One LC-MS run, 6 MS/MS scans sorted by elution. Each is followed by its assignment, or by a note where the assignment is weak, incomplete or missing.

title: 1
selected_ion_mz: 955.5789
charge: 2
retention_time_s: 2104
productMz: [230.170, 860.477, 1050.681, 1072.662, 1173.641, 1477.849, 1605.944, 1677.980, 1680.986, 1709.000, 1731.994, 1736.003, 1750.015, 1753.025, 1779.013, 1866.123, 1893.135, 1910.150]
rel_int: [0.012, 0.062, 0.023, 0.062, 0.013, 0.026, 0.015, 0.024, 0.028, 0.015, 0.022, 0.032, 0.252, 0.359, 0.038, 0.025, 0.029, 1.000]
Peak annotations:
  1173.641 y8
  1072.662 b4
  1910.150 parent
Proposed sequence: [TMTpro]-K[TMTpro]VVDNTTAK[TMTpro] plus a sodium ion in place of a proton (+21.982 Da), site not determined (possible, 40%)

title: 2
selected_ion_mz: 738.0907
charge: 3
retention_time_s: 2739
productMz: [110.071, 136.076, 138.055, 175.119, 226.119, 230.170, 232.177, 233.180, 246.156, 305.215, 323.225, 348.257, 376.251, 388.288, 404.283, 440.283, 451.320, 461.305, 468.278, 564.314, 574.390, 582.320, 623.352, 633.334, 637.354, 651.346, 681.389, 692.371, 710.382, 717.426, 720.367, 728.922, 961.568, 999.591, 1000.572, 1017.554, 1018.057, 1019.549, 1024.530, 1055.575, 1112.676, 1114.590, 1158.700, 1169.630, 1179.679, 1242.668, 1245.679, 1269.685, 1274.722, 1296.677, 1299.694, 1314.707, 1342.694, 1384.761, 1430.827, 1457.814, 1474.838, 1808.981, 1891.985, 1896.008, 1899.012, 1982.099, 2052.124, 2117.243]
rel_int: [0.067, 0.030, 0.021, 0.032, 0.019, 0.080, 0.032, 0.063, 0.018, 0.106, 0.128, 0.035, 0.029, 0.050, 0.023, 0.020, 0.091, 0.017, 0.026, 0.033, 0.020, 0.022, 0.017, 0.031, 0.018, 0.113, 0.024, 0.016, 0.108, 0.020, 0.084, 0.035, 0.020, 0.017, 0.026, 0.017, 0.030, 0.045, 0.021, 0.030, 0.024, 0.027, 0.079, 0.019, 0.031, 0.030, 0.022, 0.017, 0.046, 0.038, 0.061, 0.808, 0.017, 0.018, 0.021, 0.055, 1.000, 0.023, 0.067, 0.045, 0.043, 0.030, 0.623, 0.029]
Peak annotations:
  451.320 y1 +K[TMTpro]
  1808.981 y10
  404.283 b1 +[TMTpro]-V
  1055.575 b7
  305.215 intact tag
Proposed sequence: [TMTpro]-VNSITVDNC[Carbamidomethyl]K[TMTpro]K[TMTpro], carrying a sodium ion in place of a proton (+21.982 Da) at an undetermined site (unlikely, 30%)

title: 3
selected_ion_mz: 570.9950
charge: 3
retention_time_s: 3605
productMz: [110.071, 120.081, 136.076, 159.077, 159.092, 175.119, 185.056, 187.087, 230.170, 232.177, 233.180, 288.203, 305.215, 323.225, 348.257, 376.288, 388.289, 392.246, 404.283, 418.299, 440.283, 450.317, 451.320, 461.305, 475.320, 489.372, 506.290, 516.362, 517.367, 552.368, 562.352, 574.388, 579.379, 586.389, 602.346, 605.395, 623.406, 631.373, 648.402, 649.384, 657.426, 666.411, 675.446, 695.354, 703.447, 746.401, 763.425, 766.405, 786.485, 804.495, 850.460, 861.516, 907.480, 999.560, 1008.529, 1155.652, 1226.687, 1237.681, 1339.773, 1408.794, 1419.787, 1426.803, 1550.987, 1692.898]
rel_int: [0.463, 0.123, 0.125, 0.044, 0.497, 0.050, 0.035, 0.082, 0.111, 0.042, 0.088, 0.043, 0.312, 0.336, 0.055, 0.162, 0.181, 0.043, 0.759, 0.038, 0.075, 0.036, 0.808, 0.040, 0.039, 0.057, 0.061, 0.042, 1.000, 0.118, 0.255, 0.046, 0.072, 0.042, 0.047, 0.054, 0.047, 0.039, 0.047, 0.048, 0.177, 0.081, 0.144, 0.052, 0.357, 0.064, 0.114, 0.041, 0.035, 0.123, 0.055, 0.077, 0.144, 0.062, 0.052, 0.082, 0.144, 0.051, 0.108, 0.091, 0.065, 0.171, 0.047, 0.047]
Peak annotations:
  451.320 y1 +K[TMTpro]
  579.379 y2 +Q
  666.411 y3 +S
  763.425 y4 +D[Dehydrated]
  850.460 y5 +S
  907.480 y6 +G
  1008.529 y7 +T
  404.283 b1 +[TMTpro]-V
  517.367 b2 +I
  703.447 b3 +W
  804.495 b4 +T
  861.516 b5 +G
  562.352 y2-17
  648.402 y3-18
  649.384 y3-17
  746.401 y4-17
  786.485 b4-18
  376.288 a1
  489.372 a2
  675.446 a3
  159.077 int TG
  185.056 int SD[Dehydrated]
  159.092 immonium W
  305.215 intact tag
Proposed sequence: [TMTpro]-VIWTGSD[Dehydrated]SQK[TMTpro] (likely, 70%); alternatively [TMTpro]-VIWTGSDS[Dehydrated]QK[TMTpro] (unlikely, 15%); alternatively [TMTpro]-VIWTGS[Dehydrated]DSQK[TMTpro] (unlikely, 5%)

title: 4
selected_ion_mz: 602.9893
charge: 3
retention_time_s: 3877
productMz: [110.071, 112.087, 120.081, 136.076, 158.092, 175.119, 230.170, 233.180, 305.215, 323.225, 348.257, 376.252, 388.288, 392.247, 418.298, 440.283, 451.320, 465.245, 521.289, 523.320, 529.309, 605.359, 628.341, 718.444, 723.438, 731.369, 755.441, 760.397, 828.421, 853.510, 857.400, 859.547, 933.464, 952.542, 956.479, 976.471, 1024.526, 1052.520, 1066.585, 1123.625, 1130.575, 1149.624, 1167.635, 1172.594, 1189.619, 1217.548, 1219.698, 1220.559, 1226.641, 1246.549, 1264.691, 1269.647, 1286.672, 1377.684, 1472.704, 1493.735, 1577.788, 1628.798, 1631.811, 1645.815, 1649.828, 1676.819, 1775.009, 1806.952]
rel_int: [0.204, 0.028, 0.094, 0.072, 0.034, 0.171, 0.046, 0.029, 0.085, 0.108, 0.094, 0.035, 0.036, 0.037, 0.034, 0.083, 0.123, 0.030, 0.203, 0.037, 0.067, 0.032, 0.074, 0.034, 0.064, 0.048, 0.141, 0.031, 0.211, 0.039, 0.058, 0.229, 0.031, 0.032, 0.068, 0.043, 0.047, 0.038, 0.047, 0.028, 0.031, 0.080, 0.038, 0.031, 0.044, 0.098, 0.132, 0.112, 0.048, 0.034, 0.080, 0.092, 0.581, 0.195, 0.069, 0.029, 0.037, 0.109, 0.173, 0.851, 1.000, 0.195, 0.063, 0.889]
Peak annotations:
  175.119 y1 +R
  755.441 y7
  1189.619 y11
  1286.672 y12 +P
  392.247 b1 +[TMTpro]-S
  521.289 b2 +E
  1052.520 b7
  1377.684 b10 +PLD
  158.092 y1-17
  976.471 y9-17
  1172.594 y11-17
  1269.647 y12-17
  1024.526 a7
  1806.952 parent
  112.087 immonium R-17
  305.215 intact tag
Proposed sequence: [TMTpro]-SEPPVSEPLDVVGR plus a sodium ion in place of a proton (+21.982 Da), site not determined (possible, 40%)

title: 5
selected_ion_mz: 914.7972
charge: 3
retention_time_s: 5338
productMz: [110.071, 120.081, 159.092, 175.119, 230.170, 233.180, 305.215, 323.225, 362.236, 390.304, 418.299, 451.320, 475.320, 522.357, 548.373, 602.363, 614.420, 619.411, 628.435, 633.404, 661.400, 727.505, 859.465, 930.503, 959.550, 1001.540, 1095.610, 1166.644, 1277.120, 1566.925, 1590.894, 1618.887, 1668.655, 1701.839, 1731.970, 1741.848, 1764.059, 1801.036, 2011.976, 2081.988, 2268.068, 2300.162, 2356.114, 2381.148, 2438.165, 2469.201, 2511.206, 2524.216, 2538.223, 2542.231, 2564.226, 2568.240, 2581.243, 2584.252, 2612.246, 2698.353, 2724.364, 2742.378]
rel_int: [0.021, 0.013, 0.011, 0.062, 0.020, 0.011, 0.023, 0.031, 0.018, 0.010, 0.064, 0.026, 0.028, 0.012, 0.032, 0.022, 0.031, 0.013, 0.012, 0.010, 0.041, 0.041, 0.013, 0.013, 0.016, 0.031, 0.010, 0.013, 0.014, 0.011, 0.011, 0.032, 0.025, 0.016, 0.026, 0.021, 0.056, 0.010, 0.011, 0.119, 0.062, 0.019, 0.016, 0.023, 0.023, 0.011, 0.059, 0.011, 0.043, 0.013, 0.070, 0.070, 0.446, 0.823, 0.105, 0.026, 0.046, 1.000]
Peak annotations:
  175.119 y1 +R
  602.363 y5
  859.465 y8 +GAE
  930.503 y9 +A
  1001.540 y10 +A
  2081.988 y22
  2268.068 y23 +W
  2381.148 y24 +L
  362.236 b1 +[TMTpro]-G
  475.320 b2 +L
  661.400 b3 +W
  1741.848 b15
  2011.976 b19
  2356.114 b22 +EQS
  2469.201 b23 +L
  633.404 a3
  2742.378 parent
  120.081 immonium F
  159.092 immonium W
  305.215 intact tag
Proposed sequence: [TMTpro]-GLWPFASTTGGGGPEAAGAEQSLVR + a sodium ion in place of a proton (+21.982 Da) (site open) (possible, 40%)

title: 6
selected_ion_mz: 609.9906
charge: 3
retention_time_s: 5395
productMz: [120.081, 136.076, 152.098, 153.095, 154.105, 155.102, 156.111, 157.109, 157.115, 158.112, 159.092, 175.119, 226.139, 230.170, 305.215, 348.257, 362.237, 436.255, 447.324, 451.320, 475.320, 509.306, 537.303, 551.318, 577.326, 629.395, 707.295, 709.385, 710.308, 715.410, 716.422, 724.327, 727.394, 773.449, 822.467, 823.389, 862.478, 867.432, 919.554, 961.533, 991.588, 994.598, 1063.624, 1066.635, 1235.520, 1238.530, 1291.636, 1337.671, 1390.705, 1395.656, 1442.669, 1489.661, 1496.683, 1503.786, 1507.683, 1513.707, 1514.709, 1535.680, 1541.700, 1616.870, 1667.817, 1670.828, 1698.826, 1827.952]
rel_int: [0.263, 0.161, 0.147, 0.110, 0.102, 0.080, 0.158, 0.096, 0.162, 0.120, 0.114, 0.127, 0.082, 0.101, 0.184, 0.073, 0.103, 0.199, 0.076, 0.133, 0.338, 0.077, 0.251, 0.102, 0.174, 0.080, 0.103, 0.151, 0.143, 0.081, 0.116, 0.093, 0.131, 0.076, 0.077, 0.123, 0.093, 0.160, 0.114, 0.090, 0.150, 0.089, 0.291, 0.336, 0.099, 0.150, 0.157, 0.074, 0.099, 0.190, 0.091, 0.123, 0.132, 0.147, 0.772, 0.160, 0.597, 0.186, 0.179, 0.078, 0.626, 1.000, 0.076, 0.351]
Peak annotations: none made
Proposed sequence: unidentified

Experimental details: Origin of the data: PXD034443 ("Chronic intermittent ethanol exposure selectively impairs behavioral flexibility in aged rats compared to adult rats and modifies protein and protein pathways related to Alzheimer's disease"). The biological source of the sample is Rattus norvegicus. Sample conditions: material: hippocampus; time: aged (70 weeks old at start); tmt mix: ethanol gavage and water gavage rats; fraction: 12. The digesting enzyme was trypsin. The peptides were measured on Q Exactive HF.